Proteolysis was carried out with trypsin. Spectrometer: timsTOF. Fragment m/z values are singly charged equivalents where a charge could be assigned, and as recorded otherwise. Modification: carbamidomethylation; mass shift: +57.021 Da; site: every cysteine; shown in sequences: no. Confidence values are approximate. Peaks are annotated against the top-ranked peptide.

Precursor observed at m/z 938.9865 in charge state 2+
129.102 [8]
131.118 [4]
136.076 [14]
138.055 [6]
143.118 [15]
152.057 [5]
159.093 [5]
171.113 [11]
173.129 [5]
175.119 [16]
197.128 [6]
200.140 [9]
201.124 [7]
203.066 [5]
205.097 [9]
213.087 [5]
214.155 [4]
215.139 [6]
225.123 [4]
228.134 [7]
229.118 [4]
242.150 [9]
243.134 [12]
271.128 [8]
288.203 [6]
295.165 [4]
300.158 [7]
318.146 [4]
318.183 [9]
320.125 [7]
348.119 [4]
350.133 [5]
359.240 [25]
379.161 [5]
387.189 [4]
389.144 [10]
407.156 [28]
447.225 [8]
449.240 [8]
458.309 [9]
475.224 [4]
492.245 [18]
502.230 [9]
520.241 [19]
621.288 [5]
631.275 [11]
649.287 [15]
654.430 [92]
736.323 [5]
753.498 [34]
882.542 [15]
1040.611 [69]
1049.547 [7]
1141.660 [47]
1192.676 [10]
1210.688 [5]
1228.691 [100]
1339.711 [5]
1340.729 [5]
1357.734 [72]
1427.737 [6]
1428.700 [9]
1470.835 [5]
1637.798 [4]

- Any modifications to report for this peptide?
  None to report.

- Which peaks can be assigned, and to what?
  y12	1228.691
y6	654.430
y13	1357.734
y10	1040.611
y11	1141.660
y7	753.498
b4	407.156
y3	359.240
b5	520.241
a5	492.245
y1	175.119
int(GL-CO)	143.118
y8	882.542
b6	649.287
int(LE)	243.134
b6-H2O	631.275
int(GL)	171.113
b4-H2O	389.144
b5-H2O	502.230
int(FG)	205.097
y4	458.309
int(FGL)	318.183
int(FGLE)	447.225
int(DFG)	320.125
int(GLE)	300.158
int(EV-CO)	201.124
int(LE-CO)	215.139
y2	288.203
int(VP)	197.128
y12-H2O	1210.688
a6	621.288
b2	203.066
b3	350.133
y13-H2O	1339.711
a4	379.161
int(GLES)	387.189
int(EV)	229.118
int(LE-H2O)	225.123

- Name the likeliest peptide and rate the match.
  {"SDFGLESTTGEVPVVAIR": "99%"}

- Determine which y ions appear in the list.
  y1, y2, y3, y4, y6, y7, y8, y10, y11, y12 and y13.

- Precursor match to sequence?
  The computed m/z is 938.9862; the error is therefore +0.3 ppm.

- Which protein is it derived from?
  Protein disulfide-isomerase A3 (Pdia3, P27773), residues 312 to 329.